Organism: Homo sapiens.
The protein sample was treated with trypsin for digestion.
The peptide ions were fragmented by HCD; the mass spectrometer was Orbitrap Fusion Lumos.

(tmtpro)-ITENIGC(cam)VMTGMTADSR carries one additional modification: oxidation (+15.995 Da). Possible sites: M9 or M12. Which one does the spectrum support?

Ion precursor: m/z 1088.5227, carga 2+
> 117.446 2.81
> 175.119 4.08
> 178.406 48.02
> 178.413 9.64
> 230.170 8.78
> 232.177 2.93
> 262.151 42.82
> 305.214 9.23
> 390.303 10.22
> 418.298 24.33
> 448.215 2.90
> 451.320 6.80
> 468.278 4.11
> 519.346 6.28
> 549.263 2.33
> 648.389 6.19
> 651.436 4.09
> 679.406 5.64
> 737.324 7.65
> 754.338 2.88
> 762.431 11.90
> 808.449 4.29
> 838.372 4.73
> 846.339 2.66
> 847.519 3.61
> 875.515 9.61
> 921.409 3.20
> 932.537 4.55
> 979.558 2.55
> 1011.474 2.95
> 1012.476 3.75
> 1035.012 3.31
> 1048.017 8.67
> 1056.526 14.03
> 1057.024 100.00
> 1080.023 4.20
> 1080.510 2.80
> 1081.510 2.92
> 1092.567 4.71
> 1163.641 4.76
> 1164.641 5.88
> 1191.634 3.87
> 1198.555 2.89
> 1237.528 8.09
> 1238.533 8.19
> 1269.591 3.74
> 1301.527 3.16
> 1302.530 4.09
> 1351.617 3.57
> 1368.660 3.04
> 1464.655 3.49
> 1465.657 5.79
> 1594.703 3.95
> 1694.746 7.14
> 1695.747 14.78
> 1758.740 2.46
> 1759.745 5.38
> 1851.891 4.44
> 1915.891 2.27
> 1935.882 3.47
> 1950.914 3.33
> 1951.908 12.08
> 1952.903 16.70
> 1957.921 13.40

The peptide is (tmtpro)-ITENIGC(cam)VM(ox)TGMTADSR; the site is M9. ion(s): y7 at 737.324 and y8 at 838.372 | fits: M9 | does not fit: M12.

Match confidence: high
Peak identities: 175.119 [y1 +R] | 262.151 [y2 +S] | 448.215 [y4 +AD] | 549.263 [y5 +T] | 737.324 [y7 +GM] | 838.372 [y8 +T] | 1301.527 [y12] | 1758.740 [y16] | 418.298 [b1 +(tmtpro)-I] | 519.346 [b2 +T] | 648.389 [b3 +E] | 762.431 [b4 +N] | 875.515 [b5 +I] | 932.537 [b6 +G] | 1092.567 [b7 +C(cam)] | 1191.634 [b8 +V] | 921.409 [y9-CH4SO] | 1237.528 [y12-CH4SO] | 1464.655 [y14-CH4SO] | 1694.746 [y16-CH4SO] | 390.303 [a1] | 847.519 [a5] | 1163.641 [a8] | 1056.526 [precursor-CH4SO 2+] | 305.214 [cleaved tag] | 1164.641 [a8 M+1] | 1238.533 [y12-CH4SO M+1] | 1302.530 [y12 M+1] | 1465.657 [y14-CH4SO M+1]